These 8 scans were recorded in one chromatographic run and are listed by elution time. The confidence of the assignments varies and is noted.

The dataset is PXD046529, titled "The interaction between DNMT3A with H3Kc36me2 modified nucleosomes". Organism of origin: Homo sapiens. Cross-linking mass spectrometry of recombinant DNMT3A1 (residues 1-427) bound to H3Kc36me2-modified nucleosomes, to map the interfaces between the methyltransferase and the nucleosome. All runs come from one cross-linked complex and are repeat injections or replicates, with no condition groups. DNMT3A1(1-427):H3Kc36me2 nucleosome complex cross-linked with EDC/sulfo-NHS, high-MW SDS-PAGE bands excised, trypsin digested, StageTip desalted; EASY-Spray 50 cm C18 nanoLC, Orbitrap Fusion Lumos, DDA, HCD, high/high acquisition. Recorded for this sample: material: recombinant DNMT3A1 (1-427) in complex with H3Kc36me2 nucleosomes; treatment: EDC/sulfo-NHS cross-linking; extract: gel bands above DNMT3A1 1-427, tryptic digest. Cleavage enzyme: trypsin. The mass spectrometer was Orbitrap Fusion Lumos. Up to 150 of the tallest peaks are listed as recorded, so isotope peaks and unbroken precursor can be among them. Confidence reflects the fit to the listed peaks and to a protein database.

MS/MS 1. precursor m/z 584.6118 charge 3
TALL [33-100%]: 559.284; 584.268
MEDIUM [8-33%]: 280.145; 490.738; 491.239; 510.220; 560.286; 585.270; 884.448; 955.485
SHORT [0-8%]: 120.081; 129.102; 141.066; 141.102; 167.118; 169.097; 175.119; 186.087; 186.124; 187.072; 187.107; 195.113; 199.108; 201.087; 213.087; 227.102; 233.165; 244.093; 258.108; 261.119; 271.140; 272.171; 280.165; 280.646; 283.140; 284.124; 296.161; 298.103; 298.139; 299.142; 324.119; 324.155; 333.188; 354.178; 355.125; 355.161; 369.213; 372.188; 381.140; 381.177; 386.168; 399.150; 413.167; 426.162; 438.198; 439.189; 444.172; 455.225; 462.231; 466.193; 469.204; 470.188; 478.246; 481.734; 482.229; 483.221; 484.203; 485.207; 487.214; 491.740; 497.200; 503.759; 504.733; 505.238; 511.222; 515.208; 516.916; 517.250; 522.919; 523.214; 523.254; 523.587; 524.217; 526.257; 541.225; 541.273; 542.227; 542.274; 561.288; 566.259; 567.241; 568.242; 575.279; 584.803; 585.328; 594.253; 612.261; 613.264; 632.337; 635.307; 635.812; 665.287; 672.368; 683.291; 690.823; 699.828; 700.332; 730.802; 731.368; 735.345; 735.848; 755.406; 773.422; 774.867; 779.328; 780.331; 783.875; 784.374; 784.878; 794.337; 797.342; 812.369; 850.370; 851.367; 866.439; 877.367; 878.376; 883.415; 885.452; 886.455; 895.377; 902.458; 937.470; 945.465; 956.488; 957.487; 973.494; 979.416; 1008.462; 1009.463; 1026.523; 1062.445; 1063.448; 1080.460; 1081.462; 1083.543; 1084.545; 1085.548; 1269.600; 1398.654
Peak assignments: none made
Candidate sequences: unassigned

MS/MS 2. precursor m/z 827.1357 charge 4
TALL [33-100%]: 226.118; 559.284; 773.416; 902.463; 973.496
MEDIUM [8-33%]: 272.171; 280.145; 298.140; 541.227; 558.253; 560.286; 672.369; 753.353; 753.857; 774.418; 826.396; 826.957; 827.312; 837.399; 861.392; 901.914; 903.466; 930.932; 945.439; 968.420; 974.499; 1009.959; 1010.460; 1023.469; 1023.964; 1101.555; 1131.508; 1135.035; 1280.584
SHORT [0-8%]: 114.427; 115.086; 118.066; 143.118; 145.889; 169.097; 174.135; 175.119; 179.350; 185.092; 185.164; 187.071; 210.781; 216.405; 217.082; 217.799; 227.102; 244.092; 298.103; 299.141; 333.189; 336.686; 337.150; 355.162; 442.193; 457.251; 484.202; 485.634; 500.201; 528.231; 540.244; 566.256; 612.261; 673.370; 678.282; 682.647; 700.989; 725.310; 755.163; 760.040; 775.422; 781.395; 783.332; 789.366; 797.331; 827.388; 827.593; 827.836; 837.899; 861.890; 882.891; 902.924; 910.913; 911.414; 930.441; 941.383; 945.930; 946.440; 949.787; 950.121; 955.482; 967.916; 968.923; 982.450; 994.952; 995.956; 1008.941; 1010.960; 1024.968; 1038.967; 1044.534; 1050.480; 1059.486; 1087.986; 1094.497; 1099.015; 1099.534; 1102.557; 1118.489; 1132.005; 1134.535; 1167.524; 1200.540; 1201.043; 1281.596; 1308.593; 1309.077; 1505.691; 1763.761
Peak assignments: y_1 175.119, y_3 333.189, y_5 559.284, y_5++ 280.145, y_6 672.369, y_6++ 336.686, y_7 773.416, y_8 902.463, y_9 973.496, y_10 1044.534, y_11 1101.555, y_23++ 1099.015, y_24++ 1134.535, b_2 217.082, b_4 442.193, b_7 797.331, b_9 941.383, b_18++ 861.392, b_20++ 945.439, b_21++ 1009.959, b_24++ 1131.508, y_9-H2O 955.482, b_28-H2O++ 1308.593, b_28-NH3++ 1309.077, int. PA 169.097, int. SP 185.092, int. EG 187.071, int. PQ 226.118, int. EP 227.102, int. GEG 244.092, int. PAE 298.140, int. EPQ-H2O 337.150, int. EPQ 355.162, int. QPEE 484.202, int. PEEGS 500.201, int. PAEGEG 541.227, int. PAE 13C 299.141, y_5 13C 560.286, y_6 13C 673.370, y_7 13C 774.418, y_7 13C2 775.422, b_18++ 13C 861.890, y_8 13C 903.466, y_9 13C 974.499, b_21++ 13C 1010.460, b_21++ 13C2 1010.960, y_11 13C 1102.557, b_24++ 13C 1132.005, y_24++ 13C 1135.035
Candidate sequences:
#1 SEPQPEEGSPAGGQK[Carbamidomethyl]GGAPAEGEGAAETLPEASR	more likely than not

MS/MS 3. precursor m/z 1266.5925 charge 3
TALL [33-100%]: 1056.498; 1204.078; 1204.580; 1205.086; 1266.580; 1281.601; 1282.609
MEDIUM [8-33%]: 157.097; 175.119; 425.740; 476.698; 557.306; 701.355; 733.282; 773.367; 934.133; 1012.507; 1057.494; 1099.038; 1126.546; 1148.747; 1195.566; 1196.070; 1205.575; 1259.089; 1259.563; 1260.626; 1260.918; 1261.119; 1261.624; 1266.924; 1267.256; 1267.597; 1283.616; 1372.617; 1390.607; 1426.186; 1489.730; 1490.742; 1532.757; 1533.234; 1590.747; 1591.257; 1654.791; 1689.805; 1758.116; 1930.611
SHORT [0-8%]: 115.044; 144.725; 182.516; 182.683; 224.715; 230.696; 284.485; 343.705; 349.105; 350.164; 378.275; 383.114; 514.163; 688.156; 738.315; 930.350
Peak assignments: y_6 557.306, y_8 701.355, y_11 1056.498, y_13 1281.601, y_19++ 1012.507, y_23++ 1204.078, y_24++ 1260.626, y_30++ 1532.757, y_33++ 1689.805, b_7 733.282, b_14 1390.607, y_23-NH3++ 1195.566, b_10-H2O 930.350, b_14-H2O 1372.617, a_2 157.097, y_11 13C 1057.494, y_23-NH3++ 13C 1196.070, y_23++ 13C 1204.580, y_23++ 13C2 1205.086, y_24++ 13C 1261.119, y_24++ 13C2 1261.624, y_13 13C 1282.609, y_13 13C2 1283.616
Candidate sequences:
#1 SPSM[Oxidation]AQDSGASELLPNGDLEKRSEPQPEEGSPAGGQK selected as M+1	more likely than not
#2 SPSM[Oxidation]AQDSGASELLPN[Deamidated]GDLEKRSEPQPEEGSPAGGQK	less likely
Protein match: DNA (cytosine-5)-methyltransferase 3A (DNMT3A, Q9Y6K1); Organism: Homo sapiens

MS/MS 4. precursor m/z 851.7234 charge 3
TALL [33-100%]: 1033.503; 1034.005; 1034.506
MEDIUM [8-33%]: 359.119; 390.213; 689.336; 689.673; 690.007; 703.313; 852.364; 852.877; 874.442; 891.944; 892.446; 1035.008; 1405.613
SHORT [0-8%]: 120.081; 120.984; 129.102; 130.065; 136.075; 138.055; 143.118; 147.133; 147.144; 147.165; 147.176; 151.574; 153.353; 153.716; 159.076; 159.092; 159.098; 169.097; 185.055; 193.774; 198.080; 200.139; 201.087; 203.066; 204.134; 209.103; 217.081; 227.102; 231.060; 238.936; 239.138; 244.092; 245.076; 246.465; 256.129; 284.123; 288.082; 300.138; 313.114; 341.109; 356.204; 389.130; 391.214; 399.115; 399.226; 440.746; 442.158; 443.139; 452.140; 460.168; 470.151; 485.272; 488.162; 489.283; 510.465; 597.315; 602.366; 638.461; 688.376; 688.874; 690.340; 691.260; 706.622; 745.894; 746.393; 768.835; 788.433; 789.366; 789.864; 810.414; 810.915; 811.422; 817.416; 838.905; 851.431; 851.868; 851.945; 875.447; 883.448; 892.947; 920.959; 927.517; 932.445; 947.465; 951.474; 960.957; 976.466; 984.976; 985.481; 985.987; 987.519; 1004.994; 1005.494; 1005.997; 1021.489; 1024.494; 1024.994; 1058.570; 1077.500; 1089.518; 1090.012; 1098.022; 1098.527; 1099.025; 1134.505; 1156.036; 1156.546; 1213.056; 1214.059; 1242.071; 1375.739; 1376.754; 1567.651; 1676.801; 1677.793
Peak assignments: y_2 204.134, y_3 390.213, y_4 489.283, y_5 602.366, y_7 788.433, y_13 1375.739, y_13++ 688.376, y_14++ 745.894, y_15++ 810.414, y_16++ 891.944, y_17++ 984.976, y_18++ 1033.503, y_19++ 1098.022, y_21++ 1213.056, b_3 244.092, b_4 359.119, b_5 488.162, y_1-H2O 129.102, y_17-NH3++ 976.466, y_18-H2O++ 1024.494, y_19-NH3++ 1089.518, b_4-H2O 341.109, b_5-H2O 470.151, a_5 460.168, int. DD-CO 203.066, int. DE-CO 217.081, int. EP 227.102, int. DD 231.060, int. DE 245.076, int. PE[Carbamidomethyl]-CO 256.129, int. PE[Carbamidomethyl] 284.123, int. GDD 288.082, int. GELV 399.226, int. PE[Carbamidomethyl]YED 691.260, immonium F 120.081, immonium Y 136.075, immonium W 159.092, y_3 13C 391.214, y_13++ 13C 688.874, y_14++ 13C 746.393, y_15++ 13C 810.915, y_15++ 13C2 811.422, y_16++ 13C 892.446, y_16++ 13C2 892.947, y_17++ 13C 985.481, y_17++ 13C2 985.987, y_18-H2O++ 13C 1024.994, y_18++ 13C 1034.005, y_18++ 13C2 1034.506, y_18++ 13C3 1035.008, y_19-NH3++ 13C 1090.012, y_19++ 13C 1098.527, y_19++ 13C2 1099.025, y_13 13C 1376.754
Candidate sequences:
#1 AGDDEPE[Carbamidomethyl]YEDGRGFGIGELVWGK	highly likely
Mods: carbamidomethylation on E7; Precursor mass error: +1.1 ppm; Bond coverage: 14 of 22; Protein match: DNA (cytosine-5)-methyltransferase 3A (DNMT3A, Q9Y6K1); Organism: Homo sapiens

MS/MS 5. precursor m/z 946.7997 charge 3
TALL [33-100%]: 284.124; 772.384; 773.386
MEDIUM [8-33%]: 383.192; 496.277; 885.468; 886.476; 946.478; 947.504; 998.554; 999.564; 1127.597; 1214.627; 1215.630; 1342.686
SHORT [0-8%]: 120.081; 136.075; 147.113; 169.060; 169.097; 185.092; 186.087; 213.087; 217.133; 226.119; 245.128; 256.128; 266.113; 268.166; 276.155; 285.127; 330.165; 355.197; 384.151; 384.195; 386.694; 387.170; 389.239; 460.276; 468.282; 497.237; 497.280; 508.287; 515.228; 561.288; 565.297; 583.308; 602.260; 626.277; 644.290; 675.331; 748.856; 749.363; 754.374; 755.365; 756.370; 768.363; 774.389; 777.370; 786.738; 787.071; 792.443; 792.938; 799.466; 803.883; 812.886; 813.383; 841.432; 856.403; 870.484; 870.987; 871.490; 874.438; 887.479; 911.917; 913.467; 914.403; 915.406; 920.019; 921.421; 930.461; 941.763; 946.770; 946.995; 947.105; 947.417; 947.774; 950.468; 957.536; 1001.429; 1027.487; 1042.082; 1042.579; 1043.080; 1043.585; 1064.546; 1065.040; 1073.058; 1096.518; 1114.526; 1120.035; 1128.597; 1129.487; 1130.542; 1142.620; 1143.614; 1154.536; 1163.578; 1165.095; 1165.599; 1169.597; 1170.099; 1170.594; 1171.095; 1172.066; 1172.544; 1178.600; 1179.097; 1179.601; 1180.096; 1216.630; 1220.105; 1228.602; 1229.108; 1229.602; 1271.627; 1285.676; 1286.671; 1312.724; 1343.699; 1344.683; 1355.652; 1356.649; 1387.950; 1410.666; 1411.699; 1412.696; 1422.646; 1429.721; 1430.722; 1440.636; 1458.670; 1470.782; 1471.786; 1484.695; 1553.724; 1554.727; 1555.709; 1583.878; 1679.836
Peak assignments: y_1 147.113, y_2 276.155, y_3 389.239, y_5 561.288, y_6 675.331, y_7 772.384, y_7++ 386.694, y_8 885.468, y_9 998.554, y_10 1127.597, y_11 1214.627, y_13 1342.686, y_14 1429.721, y_23++ 1172.066, y_24++ 1228.602, b_2 213.087, b_3 284.124, b_4 383.192, b_5 496.277, b_6 583.308, b_15++ 748.856, b_16 1553.724, b_16++ 777.370, b_17++ 812.886, b_18++ 856.403, y_7-H2O 754.374, y_14-H2O 1411.699, y_22-NH3++ 1120.035, b_3-H2O 266.113, b_6-H2O 565.297, b_16-H2O++ 768.363, b_17-H2O++ 803.883, b_19-H2O++ 911.917, b_23-H2O++ 1130.542, a_2 185.092, a_3 256.128, a_4 355.197, a_5 468.282, int. PA 169.097, int. PAV 268.166, int. SEL 330.165, int. AQD[Dehydrated]S 384.151, int. PSMA 387.170, int. PNGDL 497.237, int. PSMAQ 515.228, int. PNGDLE 626.277, b_3 13C 285.127, b_4 13C 384.195, b_5 13C 497.280, b_15++ 13C 749.363, y_7 13C 773.386, y_7 13C2 774.389, b_17++ 13C 813.383, y_8 13C 886.476, y_8 13C2 887.479, y_9 13C 999.564, y_10 13C 1128.597, y_11 13C 1215.630, y_11 13C2 1216.630, y_24++ 13C 1229.108, y_24++ 13C2 1229.602, y_13 13C 1343.699, y_14-H2O 13C 1412.696, y_14 13C 1430.722, b_16 13C 1554.727
Candidate sequences:
#1 DPAVISKSPSMAQD[Dehydrated]SGASELLPNGDLEK	less likely
#2 DPAVISKS[Dehydrated]PSMAQDSGASELLPNGDLEK	less likely
#3 DPAVISKSPS[Dehydrated]MAQDSGASELLPNGDLEK	less likely
#4 DPAVISKSPSMAQDS[Dehydrated]GASELLPNGDLEK	less likely
Protein match: DNA (cytosine-5)-methyltransferase 3A (DNMT3A, Q9Y6K1); Organism: Homo sapiens

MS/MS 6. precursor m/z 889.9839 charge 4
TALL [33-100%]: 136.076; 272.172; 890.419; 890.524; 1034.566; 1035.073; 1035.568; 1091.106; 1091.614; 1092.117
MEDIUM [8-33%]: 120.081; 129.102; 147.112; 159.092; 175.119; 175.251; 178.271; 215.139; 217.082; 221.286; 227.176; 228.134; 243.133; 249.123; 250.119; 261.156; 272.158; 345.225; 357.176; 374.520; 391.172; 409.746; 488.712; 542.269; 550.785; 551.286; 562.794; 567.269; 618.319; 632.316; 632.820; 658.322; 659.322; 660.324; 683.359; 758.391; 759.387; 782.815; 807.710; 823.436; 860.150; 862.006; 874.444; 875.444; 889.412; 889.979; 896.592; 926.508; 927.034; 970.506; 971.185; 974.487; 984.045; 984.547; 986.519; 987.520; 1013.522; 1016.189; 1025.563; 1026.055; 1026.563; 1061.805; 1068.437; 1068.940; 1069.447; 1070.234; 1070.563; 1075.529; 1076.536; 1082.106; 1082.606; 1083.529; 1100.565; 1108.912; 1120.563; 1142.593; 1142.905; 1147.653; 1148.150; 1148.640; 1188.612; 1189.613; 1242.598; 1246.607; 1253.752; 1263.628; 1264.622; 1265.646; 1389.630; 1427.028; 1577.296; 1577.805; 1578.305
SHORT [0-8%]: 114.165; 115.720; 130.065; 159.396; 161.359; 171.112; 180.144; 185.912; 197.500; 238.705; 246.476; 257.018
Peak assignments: none made
Candidate sequences: unassigned

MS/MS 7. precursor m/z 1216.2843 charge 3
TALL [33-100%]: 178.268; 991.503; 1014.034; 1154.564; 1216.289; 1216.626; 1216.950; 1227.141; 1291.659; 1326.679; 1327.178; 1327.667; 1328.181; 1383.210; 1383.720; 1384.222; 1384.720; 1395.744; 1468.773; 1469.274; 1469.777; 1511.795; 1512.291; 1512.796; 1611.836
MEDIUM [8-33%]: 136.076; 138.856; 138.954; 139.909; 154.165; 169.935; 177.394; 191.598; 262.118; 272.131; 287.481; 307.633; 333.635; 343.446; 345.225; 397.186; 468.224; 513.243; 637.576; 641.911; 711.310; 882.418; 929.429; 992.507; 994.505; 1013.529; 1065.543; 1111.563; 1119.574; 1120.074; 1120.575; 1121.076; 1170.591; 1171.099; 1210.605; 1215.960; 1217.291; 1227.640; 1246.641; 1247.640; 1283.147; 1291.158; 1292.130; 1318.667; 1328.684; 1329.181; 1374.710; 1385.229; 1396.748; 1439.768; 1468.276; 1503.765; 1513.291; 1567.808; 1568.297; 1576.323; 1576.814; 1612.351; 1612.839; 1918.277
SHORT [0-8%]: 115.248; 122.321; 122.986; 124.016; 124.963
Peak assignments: none made
Candidate sequences: unassigned

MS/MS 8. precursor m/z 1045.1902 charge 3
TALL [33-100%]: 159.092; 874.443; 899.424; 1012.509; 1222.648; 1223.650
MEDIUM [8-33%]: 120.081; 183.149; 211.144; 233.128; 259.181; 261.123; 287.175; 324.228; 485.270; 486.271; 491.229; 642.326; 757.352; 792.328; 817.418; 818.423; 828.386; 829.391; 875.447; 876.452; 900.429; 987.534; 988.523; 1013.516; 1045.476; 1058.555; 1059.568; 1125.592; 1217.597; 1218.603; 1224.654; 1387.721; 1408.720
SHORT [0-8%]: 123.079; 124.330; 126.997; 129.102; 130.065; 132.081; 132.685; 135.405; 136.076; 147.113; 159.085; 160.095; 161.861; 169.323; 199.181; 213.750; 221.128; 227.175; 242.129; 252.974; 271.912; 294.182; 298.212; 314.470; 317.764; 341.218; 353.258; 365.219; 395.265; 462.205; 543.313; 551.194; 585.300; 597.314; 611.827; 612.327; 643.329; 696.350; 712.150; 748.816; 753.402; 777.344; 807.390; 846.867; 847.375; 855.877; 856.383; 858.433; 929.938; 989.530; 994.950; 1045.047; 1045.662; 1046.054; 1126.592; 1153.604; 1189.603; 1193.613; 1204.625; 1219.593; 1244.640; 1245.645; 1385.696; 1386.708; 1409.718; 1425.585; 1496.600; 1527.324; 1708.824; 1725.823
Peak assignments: y_1 147.113, y_2 294.182, y_3 365.219, y_5 585.300, y_6 642.326, y_7 757.352, y_8 828.386, y_9 899.424, y_10 1012.509, y_11 1125.592, y_12 1222.648, y_12++ 611.827, y_13 1408.720, b_11 1217.597, b_15 1725.823, y_1-H2O 129.102, y_12-H2O 1204.625, y_13-NH3++ 696.350, b_11-CH4SO 1153.604, b_15-NH3 1708.824, a_11 1189.603, int. PL-CO 183.149, int. LI-CO 199.181, int. PL 211.144, int. LI 227.175, int. PY-CO 233.128, int. PY 261.123, int. LIA 298.212, int. PLI 324.228, int. PLIA 395.265, immonium F 120.081, immonium Y 136.076, immonium W 159.092, immonium W 13C 160.095, y_12++ 13C 612.327, y_6 13C 643.329, y_8 13C 829.391, y_9 13C 900.429, y_10 13C 1013.516, y_11 13C 1126.592, b_11 13C 1218.603, y_12 13C 1223.650, y_12 13C2 1224.654, y_13 13C 1409.718
Candidate sequences:
#1 GKSALM[Oxidation]FNLQE[Dehydrated]PYFTWPLIAADGGYAFK	less likely
#2 GKS[Dehydrated]ALM[Oxidation]FNLQEPYFTWPLIAADGGYAFK	less likely